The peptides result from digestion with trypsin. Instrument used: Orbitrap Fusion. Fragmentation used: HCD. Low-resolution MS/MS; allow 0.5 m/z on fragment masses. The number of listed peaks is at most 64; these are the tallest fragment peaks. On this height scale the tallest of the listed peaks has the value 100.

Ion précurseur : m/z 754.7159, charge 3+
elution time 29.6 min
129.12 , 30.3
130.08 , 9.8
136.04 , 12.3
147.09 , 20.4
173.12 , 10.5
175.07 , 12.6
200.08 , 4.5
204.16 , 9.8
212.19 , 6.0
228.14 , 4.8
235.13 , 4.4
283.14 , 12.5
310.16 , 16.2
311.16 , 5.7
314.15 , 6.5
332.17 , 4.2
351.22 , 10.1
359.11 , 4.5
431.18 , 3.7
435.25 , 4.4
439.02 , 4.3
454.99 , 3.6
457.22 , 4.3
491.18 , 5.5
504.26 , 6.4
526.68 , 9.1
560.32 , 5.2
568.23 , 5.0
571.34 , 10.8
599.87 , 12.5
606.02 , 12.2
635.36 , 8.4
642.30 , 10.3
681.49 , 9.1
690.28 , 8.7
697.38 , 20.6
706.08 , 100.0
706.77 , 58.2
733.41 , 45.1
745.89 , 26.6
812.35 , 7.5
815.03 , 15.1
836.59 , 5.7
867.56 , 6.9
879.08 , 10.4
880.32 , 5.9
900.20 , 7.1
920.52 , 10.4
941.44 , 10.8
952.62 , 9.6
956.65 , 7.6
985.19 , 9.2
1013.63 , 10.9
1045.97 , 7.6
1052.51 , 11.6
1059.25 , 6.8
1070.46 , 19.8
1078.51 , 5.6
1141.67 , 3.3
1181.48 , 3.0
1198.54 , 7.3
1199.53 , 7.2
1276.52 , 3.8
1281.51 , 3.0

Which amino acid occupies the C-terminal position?
K (lysine).

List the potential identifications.
1) ATGEM(ox)KEQTEWHRVVLFGK (near certain, 99%)

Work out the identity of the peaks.
147.09 y1, 204.16 y2, 351.22 y3, 1141.67 y9, 571.34 y9²⁺, 815.03 y13²⁺, 879.08 y14²⁺, 952.62 y15²⁺, 697.38 y17³⁺, 173.12 b2, 359.11 b4, 900.20 b15²⁺, 956.65 b16²⁺, 706.08 b18³⁺, 129.12 y1-H2O, 212.19 b3-H2O

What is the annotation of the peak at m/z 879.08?
At m/z 879.08: y14²⁺, corresponding to the last 14 residues (KEQTEWHRVVLFGK), charge 2+.

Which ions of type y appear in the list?
y1, y2, y3, y9, y13, y14, y15 and y17.

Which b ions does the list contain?
b2, b4, b15, b16 and b18.

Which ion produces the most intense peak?
m/z 706.08 is labelled b18³⁺, which refers to the first 18 residues (ATGEMKEQTEWHRVVLFG), charge 3+.